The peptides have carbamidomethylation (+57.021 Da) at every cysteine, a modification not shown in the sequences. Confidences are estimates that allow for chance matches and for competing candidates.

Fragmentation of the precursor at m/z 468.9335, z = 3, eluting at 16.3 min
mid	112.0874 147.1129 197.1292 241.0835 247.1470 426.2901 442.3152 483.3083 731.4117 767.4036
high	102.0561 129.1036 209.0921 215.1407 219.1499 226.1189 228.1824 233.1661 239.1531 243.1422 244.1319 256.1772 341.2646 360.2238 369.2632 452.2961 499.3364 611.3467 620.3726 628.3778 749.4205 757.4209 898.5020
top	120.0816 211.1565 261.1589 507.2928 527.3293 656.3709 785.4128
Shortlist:
1. RVLTGEELFVNK (almost certain, 99%)
Mods: none | Molecular formula: C63H105N17O19 | Precursor error: +1.0 ppm | Matched intensity: 81% | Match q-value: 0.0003
Peak identities: immonium E at 102.0561; immonium R-NH3 at 112.0874; immonium F at 120.0816; y1-H2O at 129.1036; y1 at 147.1129; internal-LT-H2O at 197.1292; internal-LT at 215.1407; a2 at 228.1824; b2-NH3 at 239.1531; y2-NH3 at 244.1319; b2 at 256.1772; y2 at 261.1589; a3 at 341.2646; y3 at 360.2238; b3 at 369.2632; b4-H2O at 452.2961; a5 at 499.3364; y4 at 507.2928; b5 at 527.3293; y5 at 620.3726; a6 at 628.3778; b6 at 656.3709; y6-H2O at 731.4117; y6 at 749.4205; a7 at 757.4209; b7-H2O at 767.4036; b7 at 785.4128; b8 at 898.5020

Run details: The sample: organism: Hordeum vulgare; material: seed embryo; extract: phosphopeptide enrichment (HAMMOC). Digest: trypsin. The instrument in this experiment was TripleTOF 5600.